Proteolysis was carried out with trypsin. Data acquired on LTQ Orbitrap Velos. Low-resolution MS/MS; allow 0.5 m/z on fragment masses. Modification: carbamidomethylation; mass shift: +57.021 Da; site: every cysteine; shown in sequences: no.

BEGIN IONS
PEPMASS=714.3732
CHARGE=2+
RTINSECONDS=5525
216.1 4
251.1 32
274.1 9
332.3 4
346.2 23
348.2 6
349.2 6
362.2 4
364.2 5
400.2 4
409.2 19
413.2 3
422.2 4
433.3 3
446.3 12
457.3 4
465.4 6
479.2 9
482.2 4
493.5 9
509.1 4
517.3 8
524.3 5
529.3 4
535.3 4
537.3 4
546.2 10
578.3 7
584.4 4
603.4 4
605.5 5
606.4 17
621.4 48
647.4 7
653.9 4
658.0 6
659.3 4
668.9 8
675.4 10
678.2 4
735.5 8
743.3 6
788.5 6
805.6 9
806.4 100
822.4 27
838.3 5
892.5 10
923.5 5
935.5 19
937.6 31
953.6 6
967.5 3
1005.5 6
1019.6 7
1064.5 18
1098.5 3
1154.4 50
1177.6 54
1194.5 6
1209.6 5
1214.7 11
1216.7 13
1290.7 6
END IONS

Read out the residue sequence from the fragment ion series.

The precursor m/z of 714.3732 at charge 2+ translates to a neutral mass of 1426.732 Da.

Take water plus a proton (19.018) as the start and read the y series from the C-terminus:
y ion 409.2: +390.2 = a gap (residues unknown)
y ion 524.3: +115.1 = D
y ion 621.4: +97.1 = P
y ion 735.5: +114.1 = N
y ion 822.4: +86.9 = S
y ion 935.5: +113.1 = L/I
y ion 1064.5: +129.0 = E
y ion 1177.6: +113.1 = L/I
y ion 1290.7: +113.1 = L/I
Final y -> MH+: 137.0 = H

b ladder as read from the N-terminus, with a proton (1.007) as the base:
b2 251.1: +250.1 = perhaps H + L/I, or S + Y (order unknown)
b3 364.2: +113.1 = L/I
b4 493.5: +129.3 = E
b5 606.4: +112.9 = L/I
b ion 1019.6: +413.2 = a gap (residues unknown)
MH+ less water exceeds the last b ion by 390.1, corresponding to a gap (residues unknown)

Reading, N- to C-terminus: HLLELSNPD[390.2] (unresolved stretches are given as masses). L = Leu or Ile.

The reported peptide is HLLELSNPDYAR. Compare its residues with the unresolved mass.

The gap of 390.2 is YAR, calculated 390.202.
Calculated mass 1426.720 Da; observed 1426.732 Da.

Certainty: firm
Annotation: y3 409.2, y4 524.3, y5 621.4, y6 735.5, y7 822.4, y8 935.5, y9 1064.5, y10 1177.6, y11 1290.7, b2 251.1, b3 364.2, b4 493.5, b5 606.4, b9 1019.6, y5-H2O 603.4, b3-H2O 346.2, b6-H2O 675.4, a4 465.4